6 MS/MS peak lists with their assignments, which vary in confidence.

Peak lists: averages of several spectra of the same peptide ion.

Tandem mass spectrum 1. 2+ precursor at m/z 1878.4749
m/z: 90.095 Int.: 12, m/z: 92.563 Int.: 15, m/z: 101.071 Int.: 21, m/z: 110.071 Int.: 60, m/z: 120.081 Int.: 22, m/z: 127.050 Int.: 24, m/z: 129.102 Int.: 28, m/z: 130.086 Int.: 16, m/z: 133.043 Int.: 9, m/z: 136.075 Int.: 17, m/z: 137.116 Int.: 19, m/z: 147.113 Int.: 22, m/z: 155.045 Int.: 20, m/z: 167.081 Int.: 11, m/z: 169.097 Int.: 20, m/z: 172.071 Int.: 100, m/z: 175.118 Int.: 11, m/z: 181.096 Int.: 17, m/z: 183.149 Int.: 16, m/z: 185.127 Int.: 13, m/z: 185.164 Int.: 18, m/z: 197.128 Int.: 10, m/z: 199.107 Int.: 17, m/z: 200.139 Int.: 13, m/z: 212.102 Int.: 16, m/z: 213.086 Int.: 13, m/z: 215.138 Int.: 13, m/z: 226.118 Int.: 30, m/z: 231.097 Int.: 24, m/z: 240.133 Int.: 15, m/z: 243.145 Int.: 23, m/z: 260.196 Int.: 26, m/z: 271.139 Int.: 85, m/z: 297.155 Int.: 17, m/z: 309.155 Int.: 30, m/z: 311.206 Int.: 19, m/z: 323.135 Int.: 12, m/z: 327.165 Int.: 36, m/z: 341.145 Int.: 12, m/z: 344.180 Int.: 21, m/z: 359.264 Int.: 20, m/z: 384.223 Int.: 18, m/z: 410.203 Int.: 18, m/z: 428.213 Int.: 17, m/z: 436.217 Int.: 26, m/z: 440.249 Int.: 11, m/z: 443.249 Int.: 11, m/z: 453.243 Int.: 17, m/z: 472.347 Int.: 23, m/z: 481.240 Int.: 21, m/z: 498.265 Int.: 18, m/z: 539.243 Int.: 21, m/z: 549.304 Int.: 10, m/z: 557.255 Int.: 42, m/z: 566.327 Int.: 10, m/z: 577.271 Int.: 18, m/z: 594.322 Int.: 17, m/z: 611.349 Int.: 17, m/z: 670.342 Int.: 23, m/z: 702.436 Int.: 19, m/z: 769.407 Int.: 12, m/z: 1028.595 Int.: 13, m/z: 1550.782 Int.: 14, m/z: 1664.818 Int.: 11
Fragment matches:
147.113 y1 +K
260.196 y2 +L
359.264 y3 +V
472.347 y4 +I
702.436 y6 +TE
1028.595 y9 +PTQ
172.071 b2 +GN
271.139 b3 +V
384.223 b4 +I
498.265 b5 +N
611.349 b6 +L
1550.782 b15
129.102 y1-H2O
130.086 y1-NH3
155.045 b2-NH3
481.240 b5-NH3
594.322 b6-NH3
243.145 a3
169.097 PA internal
181.096 PT-H2O internal
197.128 PV internal
199.107 PT internal
213.086 TE-H2O internal
215.138 IT internal
226.118 PAG internal
231.097 TE internal
309.155 PTQ-H2O internal
327.165 PTQ internal
344.180 TEI internal
428.213 PTQT internal
440.249 PAGIT internal
443.249 TEIV internal
557.255 PTQTE internal
577.271 PVDHQ internal
670.342 PTQTEI internal
101.071 immonium Q
110.071 immonium H
120.081 immonium F
133.043 immonium C(cam)
Suggested sequence: GNVINLSLGFSHPVDHQLPAGITAEC[+57.0215]PTQTEIVLK
Estimated confidence: 0.90
Alternative assignments: none
Bond coverage: 12 of 34
Organism: Escherichia coli

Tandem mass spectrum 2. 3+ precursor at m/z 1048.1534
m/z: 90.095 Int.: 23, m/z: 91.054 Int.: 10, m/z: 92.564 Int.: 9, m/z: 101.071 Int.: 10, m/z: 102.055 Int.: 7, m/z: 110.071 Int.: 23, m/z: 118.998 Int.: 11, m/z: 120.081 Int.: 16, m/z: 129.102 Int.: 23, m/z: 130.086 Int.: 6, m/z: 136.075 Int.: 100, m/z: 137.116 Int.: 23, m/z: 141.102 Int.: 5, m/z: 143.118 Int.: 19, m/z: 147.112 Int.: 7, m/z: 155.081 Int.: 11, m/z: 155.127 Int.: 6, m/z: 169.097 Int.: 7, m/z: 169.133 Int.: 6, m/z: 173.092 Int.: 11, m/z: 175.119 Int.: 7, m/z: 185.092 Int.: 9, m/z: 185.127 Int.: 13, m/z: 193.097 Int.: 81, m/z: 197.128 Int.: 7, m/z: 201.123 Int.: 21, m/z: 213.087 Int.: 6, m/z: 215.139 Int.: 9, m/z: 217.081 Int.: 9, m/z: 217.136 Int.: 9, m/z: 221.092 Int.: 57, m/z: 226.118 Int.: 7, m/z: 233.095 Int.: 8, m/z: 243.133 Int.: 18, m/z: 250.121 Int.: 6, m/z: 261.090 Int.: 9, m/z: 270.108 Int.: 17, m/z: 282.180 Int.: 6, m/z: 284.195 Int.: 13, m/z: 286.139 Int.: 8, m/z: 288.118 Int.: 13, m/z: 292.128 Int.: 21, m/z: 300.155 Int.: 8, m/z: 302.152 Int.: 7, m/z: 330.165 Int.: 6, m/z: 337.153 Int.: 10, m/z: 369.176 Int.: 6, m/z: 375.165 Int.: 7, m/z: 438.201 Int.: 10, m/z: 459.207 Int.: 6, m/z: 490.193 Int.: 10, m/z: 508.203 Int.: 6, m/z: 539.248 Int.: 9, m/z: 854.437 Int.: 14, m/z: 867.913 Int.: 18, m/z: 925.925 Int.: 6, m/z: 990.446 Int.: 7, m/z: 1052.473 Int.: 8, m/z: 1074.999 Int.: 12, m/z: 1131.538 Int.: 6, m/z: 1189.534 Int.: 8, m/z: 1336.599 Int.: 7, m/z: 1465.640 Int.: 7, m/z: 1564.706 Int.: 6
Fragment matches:
147.112 y1 +K
250.121 y2 +C
337.153 y3 +S
438.201 y4 +T
539.248 y5 +T
1052.473 y9
1189.534 y10 +H
1336.599 y11 +F
1564.706 y13 +VE
867.913 y15++ +GI
1074.999 y19++
1131.538 y20++ +I
221.092 b2 +GY
292.128 b3 +A
508.203 b5 +TD
1465.640 b14
129.102 y1-H2O
130.086 y1-NH3
233.095 y2-NH3
375.165 b4-H2O
490.193 b5-H2O
193.097 a2
155.081 AT-H2O internal
173.092 AT internal
215.139 IE-CO internal
217.081 TD internal
243.133 IE internal
261.090 EM internal
270.108 ATD-H2O internal
284.195 IGI internal
286.139 DGI internal
288.118 ATD internal
300.155 GIE internal
302.152 MIG internal
330.165 TDI internal
459.207 TDIE internal
102.055 immonium E
110.071 immonium H
120.081 immonium F
136.075 immonium Y
Suggested sequence: GYATDIEMIGIEDGIVEFHRNNETTSCK
Estimated confidence: 0.99
Alternative assignments: none
Bond coverage: 16 of 27
Organism: Escherichia coli

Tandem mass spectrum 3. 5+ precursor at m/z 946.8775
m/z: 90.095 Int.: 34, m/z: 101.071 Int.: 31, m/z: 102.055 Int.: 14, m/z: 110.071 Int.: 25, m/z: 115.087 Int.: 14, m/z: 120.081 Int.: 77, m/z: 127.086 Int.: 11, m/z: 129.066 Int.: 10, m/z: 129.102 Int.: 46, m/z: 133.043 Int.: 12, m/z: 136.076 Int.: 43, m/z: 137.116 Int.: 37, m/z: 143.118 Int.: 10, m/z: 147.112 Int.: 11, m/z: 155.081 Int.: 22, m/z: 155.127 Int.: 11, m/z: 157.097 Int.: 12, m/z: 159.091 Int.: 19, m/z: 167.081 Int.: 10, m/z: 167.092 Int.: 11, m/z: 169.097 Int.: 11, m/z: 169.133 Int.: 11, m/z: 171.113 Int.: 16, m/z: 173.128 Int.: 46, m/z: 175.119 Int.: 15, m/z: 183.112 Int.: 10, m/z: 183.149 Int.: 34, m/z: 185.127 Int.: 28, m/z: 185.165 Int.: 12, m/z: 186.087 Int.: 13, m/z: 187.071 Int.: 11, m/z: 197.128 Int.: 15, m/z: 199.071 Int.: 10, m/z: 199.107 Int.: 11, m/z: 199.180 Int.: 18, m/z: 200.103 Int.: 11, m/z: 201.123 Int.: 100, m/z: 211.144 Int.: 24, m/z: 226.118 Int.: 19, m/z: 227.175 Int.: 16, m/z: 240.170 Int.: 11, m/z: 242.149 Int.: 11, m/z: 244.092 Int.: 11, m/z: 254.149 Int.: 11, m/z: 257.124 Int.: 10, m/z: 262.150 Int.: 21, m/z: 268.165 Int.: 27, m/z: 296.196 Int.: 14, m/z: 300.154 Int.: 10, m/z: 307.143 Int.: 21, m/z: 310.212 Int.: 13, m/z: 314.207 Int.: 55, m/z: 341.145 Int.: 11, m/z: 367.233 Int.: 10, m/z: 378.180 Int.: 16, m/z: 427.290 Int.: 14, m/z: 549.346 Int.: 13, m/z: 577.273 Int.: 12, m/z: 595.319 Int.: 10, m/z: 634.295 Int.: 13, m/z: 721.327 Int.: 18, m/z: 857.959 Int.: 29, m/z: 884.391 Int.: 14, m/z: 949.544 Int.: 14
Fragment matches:
175.119 y1 +R
262.150 y2 +S
577.273 y4 +WE
595.319 y9++
857.959 y14++
157.097 b2 +GV
226.118 b3-H2O
129.102 a2
296.196 TLV-H2O internal
314.207 TLV internal
341.145 PQD internal
101.071 immonium Q
102.055 immonium E
110.071 immonium H
120.081 immonium F
159.091 immonium W
Suggested sequence: GVSFEIEHVEKDN[+0.9840]PPQDLIDLNPNQSVPTLVDRELTLWESR
Estimated confidence: 0.25
Alternative assignments: GVSFEIEHVEKDNPPQDLIDLN[+0.9840]PNQSVPTLVDRELTLWESR, 0.20; GVSFEIEHVEKDNPPQDLIDLNPN[+0.9840]QSVPTLVDRELTLWESR, 0.15
The doubt is over which residue is modified.

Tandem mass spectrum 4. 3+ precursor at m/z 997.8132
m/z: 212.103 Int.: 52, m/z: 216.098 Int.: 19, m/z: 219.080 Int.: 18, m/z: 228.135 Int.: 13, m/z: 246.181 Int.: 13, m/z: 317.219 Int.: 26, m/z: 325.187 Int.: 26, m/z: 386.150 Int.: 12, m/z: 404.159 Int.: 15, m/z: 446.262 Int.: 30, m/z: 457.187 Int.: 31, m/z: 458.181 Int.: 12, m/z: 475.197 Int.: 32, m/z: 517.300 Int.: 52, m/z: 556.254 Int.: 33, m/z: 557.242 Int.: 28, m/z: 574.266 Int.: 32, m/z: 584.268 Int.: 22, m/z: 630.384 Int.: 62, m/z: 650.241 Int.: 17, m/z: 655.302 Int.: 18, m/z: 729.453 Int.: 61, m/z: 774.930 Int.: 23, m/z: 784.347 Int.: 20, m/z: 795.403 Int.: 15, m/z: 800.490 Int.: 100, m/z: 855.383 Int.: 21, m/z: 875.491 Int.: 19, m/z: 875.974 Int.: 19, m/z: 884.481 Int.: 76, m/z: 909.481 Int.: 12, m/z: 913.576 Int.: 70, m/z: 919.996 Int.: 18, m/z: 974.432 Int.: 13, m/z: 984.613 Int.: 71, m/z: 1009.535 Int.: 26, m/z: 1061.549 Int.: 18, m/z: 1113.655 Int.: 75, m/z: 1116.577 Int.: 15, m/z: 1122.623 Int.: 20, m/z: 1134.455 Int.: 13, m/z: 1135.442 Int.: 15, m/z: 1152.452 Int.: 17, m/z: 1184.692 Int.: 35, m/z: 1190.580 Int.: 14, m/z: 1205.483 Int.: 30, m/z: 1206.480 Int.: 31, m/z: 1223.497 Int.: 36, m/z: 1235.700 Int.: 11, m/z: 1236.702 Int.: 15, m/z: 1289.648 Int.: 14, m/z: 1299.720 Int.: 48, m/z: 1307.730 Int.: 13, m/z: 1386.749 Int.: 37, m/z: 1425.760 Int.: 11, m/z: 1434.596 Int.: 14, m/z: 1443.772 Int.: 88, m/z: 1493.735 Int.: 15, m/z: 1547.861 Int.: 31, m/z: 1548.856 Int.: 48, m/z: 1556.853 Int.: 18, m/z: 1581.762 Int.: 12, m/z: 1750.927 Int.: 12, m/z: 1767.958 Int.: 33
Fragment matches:
246.181 y2 +VK
317.219 y3 +A
446.262 y4 +E
517.300 y5 +A
630.384 y6 +I
729.453 y7 +V
800.490 y8 +A
913.576 y9 +L
984.613 y10 +A
1113.655 y11 +E
1184.692 y12 +A
1299.720 y13 +N[+0.9840]
1386.749 y14 +S
1443.772 y15 +G
1556.853 y16 +L
404.159 b4
475.197 b5 +A
574.266 b6 +V
1223.497 b13
1425.760 y15-H2O
1750.927 y18-H2O
875.974 y18-H2O++
386.150 b4-H2O
457.187 b5-H2O
556.254 b6-H2O
557.242 b6-NH3
1134.455 b12-H2O
1135.442 b12-NH3
1205.483 b13-H2O
1206.480 b13-NH3
216.098 NT internal
228.135 AVG internal
Suggested sequence: GMNTAVGDEGGYAPN[+0.9840]LGSN[+0.9840]AEALAVIAEAVK
Estimated confidence: 0.99
Alternative assignments: none
Bond coverage: 19 of 30
Organism: Escherichia coli

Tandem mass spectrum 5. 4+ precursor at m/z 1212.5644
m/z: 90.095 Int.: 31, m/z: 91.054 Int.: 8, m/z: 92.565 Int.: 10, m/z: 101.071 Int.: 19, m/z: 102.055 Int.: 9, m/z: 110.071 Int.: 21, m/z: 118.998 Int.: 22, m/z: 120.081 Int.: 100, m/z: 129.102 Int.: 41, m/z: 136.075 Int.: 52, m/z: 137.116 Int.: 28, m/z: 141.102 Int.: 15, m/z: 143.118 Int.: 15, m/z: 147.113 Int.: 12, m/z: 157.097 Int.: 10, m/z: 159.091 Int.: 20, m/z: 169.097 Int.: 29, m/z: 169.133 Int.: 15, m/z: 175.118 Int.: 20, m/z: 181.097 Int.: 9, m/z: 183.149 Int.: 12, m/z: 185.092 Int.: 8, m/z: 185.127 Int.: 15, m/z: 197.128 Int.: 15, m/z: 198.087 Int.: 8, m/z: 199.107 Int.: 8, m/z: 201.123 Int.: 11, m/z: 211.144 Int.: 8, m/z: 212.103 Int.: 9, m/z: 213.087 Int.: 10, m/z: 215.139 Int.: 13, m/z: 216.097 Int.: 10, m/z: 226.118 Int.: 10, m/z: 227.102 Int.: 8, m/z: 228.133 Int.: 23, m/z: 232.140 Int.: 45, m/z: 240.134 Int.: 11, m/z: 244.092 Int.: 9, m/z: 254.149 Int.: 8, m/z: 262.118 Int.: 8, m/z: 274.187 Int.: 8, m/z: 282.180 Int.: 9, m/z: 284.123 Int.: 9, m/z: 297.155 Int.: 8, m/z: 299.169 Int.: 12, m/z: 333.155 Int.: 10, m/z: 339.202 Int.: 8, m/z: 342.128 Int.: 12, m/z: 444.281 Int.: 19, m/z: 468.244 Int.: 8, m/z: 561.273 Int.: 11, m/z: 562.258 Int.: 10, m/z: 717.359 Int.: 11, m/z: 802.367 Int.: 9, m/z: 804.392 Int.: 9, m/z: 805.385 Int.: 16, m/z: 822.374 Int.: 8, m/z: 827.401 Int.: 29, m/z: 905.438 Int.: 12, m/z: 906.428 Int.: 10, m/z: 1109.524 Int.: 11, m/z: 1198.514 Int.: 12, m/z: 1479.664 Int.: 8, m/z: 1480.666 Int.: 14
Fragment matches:
175.118 y1 +R
232.140 y2 +G
561.273 y5 +TNN
717.359 y7 +GV
804.392 y8 +S
905.438 y9 +T
1109.524 y11 +GF
1479.664 y15
1198.514 b11
244.092 GEG internal
299.169 AVQ internal
333.155 NFA internal
101.071 immonium Q
102.055 immonium E
120.081 immonium F
136.075 immonium Y
906.428 y9 13C
1480.666 y15 13C
Suggested sequence: GN[+0.9840]GFATYRNTDFFGLVDGLNFAVQYQGKN[+0.9840]GNPSGEGFTSGVTNNGR
Estimated confidence: 0.30
Alternative assignments: GN[+0.9840]GFATYRNTDFFGLVDGLNFAVQYQGKNGN[+0.9840]PSGEGFTSGVTNNGR, 0.05; GN[+0.9840]GFATYRNTDFFGLVDGLN[+0.9840]FAVQYQGKNGNPSGEGFTSGVTNNGR, 0.05; GNGFATYRN[+0.9840]TDFFGLVDGLNFAVQYQGKN[+0.9840]GNPSGEGFTSGVTNNGR, 0.05
The doubt is over which residue is modified.

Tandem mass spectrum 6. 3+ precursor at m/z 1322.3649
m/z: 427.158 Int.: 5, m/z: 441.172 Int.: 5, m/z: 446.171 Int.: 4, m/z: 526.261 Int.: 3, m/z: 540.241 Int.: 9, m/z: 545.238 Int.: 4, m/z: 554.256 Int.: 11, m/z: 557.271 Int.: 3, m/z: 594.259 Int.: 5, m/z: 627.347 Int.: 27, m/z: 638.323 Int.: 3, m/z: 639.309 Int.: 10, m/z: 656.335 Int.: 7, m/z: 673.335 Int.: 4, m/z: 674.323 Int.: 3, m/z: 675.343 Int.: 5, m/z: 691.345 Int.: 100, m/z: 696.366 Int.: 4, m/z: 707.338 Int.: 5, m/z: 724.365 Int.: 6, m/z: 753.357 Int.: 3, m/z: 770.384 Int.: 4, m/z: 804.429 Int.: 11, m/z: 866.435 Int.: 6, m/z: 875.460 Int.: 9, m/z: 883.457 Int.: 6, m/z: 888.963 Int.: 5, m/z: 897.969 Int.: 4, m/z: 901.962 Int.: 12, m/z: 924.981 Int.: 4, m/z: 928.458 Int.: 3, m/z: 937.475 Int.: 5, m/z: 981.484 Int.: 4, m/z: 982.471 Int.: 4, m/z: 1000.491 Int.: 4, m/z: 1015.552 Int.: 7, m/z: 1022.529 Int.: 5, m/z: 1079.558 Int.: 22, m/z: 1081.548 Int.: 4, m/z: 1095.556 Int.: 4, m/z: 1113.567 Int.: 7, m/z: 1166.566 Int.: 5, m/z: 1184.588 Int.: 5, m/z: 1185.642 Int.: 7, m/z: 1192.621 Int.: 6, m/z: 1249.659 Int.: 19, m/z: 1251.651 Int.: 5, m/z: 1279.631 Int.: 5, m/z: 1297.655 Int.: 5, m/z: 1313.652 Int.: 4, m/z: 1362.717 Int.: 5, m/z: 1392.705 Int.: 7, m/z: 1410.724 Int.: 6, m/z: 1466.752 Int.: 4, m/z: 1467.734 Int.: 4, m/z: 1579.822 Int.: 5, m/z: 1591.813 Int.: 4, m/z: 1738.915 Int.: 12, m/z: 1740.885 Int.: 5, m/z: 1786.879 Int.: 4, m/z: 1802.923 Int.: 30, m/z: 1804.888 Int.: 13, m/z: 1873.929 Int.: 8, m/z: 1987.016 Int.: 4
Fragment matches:
691.345 y6
804.429 y7 +I
875.460 y8 +A
1022.529 y9 +F
1079.558 y10 +G
1192.621 y11 +I
1249.659 y12 +G
1362.717 y13 +I
1802.923 y18
901.962 y18++
1873.929 y19 +A
937.475 y19++
1987.016 y20 +L
557.271 b7
656.335 b8 +V
770.384 b9 +N
883.457 b10 +L
1466.752 b16
1579.822 b17 +I
627.347 y6-CH4SO
673.335 y6-H2O
674.323 y6-NH3
1015.552 y10-CH4SO
1738.915 y18-CH4SO
928.458 y19-H2O++
1184.588 y24-H2O++
427.158 b6-NH3
540.241 b7-NH3
638.323 b8-H2O
639.309 b8-NH3
753.357 b9-NH3
866.435 b10-NH3
1166.566 b13-NH3
1279.631 b14-NH3
1392.705 b15-NH3
441.172 PDGGN internal
446.171 PSNM[+15.9949] internal
545.238 PSNM[+15.9949]V internal
554.256 PDGGNI internal
1467.734 b16 13C
Suggested sequence: GNSGGALVNLNGELIGINTAILAPDGGNIGIGFAIPSNM[+15.9949]VK
Estimated confidence: 0.90
Alternative assignments: none
Bond coverage: 17 of 40
Organism: Escherichia coli

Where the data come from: The sample comes from Escherichia coli. The method of fragmentation was HCD.